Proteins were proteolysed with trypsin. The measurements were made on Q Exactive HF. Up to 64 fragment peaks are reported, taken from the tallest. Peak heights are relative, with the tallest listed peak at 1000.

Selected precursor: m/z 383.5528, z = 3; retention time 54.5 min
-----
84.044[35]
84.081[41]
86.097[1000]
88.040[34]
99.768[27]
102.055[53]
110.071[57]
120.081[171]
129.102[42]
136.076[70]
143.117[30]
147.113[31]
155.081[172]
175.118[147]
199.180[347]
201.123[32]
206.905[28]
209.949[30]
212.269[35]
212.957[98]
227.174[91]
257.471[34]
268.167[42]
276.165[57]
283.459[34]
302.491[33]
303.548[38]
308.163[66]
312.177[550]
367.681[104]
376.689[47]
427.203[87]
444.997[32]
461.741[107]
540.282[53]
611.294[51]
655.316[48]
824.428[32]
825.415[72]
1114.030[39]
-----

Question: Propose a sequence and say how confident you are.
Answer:
#1 LLPGLDLN[Deamidated]HR, 99%

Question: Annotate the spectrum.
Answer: 86.097 is imm(L/I) | 88.040 is imm(D) | 110.071 is imm(H) | 155.081 is int(PG) | 175.118 is y1+ | 199.180 is a2+ | 227.174 is b2+ | 268.167 is int(LPG) | 308.163 is y8+++ | 312.177 is y2+ | 427.203 is y3+ | 461.741 is y8++ | 540.282 is y4+ | 655.316 is y5+ | 825.415 is y7+